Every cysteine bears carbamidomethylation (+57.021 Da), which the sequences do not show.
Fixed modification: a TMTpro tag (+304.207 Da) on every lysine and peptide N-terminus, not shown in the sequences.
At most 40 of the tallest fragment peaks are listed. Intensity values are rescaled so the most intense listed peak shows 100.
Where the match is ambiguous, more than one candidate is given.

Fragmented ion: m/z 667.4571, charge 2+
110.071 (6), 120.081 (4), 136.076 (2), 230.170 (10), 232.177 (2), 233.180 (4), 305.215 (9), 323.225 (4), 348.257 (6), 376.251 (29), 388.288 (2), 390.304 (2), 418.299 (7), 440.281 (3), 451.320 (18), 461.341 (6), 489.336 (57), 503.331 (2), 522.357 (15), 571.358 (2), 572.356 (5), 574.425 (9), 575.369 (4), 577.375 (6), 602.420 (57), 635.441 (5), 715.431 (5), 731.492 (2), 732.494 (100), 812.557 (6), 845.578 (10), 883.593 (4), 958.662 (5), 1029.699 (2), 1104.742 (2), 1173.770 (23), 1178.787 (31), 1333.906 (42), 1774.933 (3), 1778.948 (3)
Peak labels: 305.215: whole tag; 348.257: a1; 376.251: b1; 451.320: y1; 461.341: a2; 489.336: b2; 522.357: y2; 574.425: a3; 602.420: b3; 635.441: y3; 732.494: y4; 812.557: b5; 845.578: y5; 883.593: b6; 958.662: y6; 1333.906: precursor
ID: ALIPLAK (0.99)
Theoretical neutral mass: 1332.8990 Da; Precursor mass error: +0.5 ppm; Explained intensity: 74%; Residues the ladder does not order: none

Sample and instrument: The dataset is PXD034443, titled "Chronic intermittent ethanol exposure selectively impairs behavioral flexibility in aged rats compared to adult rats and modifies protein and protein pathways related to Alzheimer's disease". organism=Rattus norvegicus. The sample: material: hippocampus; time: young adult (8 weeks old at start); tmt mix: ethanol gavage and water gavage rats; fraction: 23. The protease here was trypsin. The mass spectrometer was Q Exactive HF.